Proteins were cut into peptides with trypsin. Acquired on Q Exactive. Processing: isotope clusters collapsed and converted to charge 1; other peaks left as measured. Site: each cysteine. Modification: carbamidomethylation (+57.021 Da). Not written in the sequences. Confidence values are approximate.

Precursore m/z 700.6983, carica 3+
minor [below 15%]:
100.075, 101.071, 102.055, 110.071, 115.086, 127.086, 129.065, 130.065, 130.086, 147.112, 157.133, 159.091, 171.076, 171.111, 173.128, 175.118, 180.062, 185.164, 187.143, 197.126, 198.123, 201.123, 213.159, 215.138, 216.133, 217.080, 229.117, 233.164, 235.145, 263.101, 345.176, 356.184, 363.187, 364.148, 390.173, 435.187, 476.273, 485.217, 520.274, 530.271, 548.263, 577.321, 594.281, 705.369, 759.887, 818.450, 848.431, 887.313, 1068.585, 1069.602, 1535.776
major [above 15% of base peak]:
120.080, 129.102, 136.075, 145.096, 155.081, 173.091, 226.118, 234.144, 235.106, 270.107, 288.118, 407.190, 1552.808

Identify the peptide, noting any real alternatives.
1) ATDFIPQMQHLIQTLESK - firm, 99%

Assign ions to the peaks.
y13 1552.808, F immonium 120.080, b3 288.118, y1-18 129.102, b3-18 270.107, b2-18 155.081, a4 407.190, internal PQ 226.118, a2 145.096, y2 234.144, internal DF-28 235.106, b2 173.091, H immonium 110.071, y1 147.112, b4 435.187, internal DF 263.101, y6 705.369, y13-17 1535.776, internal TL-28 187.143, internal TD 217.080, internal TDF 364.148, y1-17 130.086, y9 1068.585, internal PQ-28 198.123, internal TL 215.138, y3 363.187, internal PQMQ 485.217, y7 818.450, a5 520.274, Q immonium 101.071, b5 548.263, y5 577.321, E immonium 102.055, y2-18 216.133, y4 476.273, y3-18 345.176, b5-18 530.271, internal TL-18 197.126

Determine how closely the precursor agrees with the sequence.
Theory gives m/z 700.6980; the error is then +0.4 ppm.

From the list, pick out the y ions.
y1, y2, y3, y4, y5, y6, y7, y9 and y13.